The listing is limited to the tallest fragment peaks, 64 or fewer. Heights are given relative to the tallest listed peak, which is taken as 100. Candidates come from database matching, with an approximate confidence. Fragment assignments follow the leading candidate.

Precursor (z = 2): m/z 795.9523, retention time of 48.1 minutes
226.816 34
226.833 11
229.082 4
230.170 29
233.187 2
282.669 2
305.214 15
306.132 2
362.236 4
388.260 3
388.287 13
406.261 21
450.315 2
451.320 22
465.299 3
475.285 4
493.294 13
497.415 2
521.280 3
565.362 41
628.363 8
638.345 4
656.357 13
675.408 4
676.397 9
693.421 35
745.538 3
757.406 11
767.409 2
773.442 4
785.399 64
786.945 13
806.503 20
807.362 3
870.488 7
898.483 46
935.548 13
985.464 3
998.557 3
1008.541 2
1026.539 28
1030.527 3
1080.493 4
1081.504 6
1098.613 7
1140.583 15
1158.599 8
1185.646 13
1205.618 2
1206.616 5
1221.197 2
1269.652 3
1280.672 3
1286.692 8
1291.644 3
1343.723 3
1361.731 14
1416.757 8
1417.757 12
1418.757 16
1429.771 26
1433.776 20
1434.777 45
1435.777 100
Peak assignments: 451.320 is y1 +K(+304.21), 565.362 is y2 +N, 693.421 is y3 +Q, 806.503 is y4 +I, 935.548 is y5 +E, 1098.613 is y6 +Y, 1185.646 is y7 +S, 406.261 is b1 +(+304.21)-T, 493.294 is b2 +S, 656.357 is b3 +Y, 785.399 is b4 +E, 898.483 is b5 +I, 1026.539 is b6 +Q, 1140.583 is b7 +N, 675.408 is y3-H2O, 676.397 is y3-NH3, 475.285 is b2-H2O, 638.345 is b3-H2O, 465.299 is a2, 628.363 is a3, 757.406 is a4, 870.488 is a5, 786.945 is p-H2O++, 305.214 is whole tag
Assignment: (+304.21)-TSYEIQNK(+304.21) [very high, 99%]
PTMs: a TMTpro tag on the N-terminus and a TMTpro tag on K8; Precursor error: -0.6 ppm; Share of listed intensity explained: 50%; Bonds covered: 7 of 7; Precursor neutral mass: 1589.890 Da; Residues whose order the peaks leave open: none

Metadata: Digestion enzyme: trypsin. The spectra were recorded on Orbitrap Fusion Lumos.